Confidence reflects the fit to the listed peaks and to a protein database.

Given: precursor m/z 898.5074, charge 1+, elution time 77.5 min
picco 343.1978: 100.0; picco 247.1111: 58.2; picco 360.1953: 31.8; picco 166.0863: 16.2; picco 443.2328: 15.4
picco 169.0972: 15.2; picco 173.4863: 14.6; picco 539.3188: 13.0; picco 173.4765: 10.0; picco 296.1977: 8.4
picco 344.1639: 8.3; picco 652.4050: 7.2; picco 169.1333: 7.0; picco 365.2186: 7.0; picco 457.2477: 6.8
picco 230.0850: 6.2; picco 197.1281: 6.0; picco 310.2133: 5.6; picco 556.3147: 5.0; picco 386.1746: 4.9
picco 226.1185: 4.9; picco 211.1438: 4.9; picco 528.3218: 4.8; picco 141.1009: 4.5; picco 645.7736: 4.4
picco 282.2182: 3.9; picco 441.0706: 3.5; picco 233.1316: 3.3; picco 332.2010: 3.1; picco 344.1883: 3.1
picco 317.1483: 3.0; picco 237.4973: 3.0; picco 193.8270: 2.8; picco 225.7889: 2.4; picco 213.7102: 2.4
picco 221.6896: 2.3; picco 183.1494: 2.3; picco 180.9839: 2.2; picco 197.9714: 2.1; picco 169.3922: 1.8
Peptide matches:
1. VM(ox)IPVPAGV, secure
Mods: oxidation on M2; Formula: C41H71N9O11S; Mass error: +0.8 ppm; Matched intensity: 72%; Bond coverage: 4 of 8; Species: Homo sapiens; Measured neutral mass: 897.500 Da; Residues the ladder does not order: V1-M2, P6-V9
Annotated peaks:
picco 343.1978: 100.0 y4; picco 247.1111: 58.2 b2; picco 360.1953: 31.8 b3; picco 166.0863: 16.2 ?; picco 443.2328: 15.4 ?
picco 169.0972: 15.2 int(PA); picco 173.4863: 14.6 ?; picco 539.3188: 13.0 y6; picco 173.4765: 10.0 ?; picco 296.1977: 8.4 b3-CH4SO
picco 344.1639: 8.3 ?; picco 652.4050: 7.2 y7; picco 169.1333: 7.0 int(PV-CO); picco 365.2186: 7.0 int(PVPA); picco 457.2477: 6.8 b4
picco 230.0850: 6.2 ?; picco 197.1281: 6.0 int(PV); picco 310.2133: 5.6 int(IPV); picco 556.3147: 5.0 b5; picco 386.1746: 4.9 ?
picco 226.1185: 4.9 int(PAG); picco 211.1438: 4.9 int(IP); picco 528.3218: 4.8 a5; picco 141.1009: 4.5 int(PA-CO); picco 645.7736: 4.4 ?
picco 282.2182: 3.9 ?; picco 441.0706: 3.5 ?; picco 233.1316: 3.3 ?; picco 332.2010: 3.1 a3; picco 344.1883: 3.1 ?
picco 317.1483: 3.0 ?; picco 237.4973: 3.0 ?; picco 193.8270: 2.8 ?; picco 225.7889: 2.4 ?; picco 213.7102: 2.4 ?
picco 221.6896: 2.3 ?; picco 183.1494: 2.3 int(IP-CO); picco 180.9839: 2.2 ?; picco 197.9714: 2.1 ?; picco 169.3922: 1.8 ?

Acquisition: The sample material stems from Homo sapiens. Experimental condition: run type: fraction series; strain: SK-N-MC expressing HLA-A*02:01; material: cells; health: Ewing sarcoma; treatment: untreated; extract: HLA class I peptides (bb7.2 immunoprecipitation); fraction: 3. Prep note: protease digestion skipped. Acquired on Orbitrap Fusion.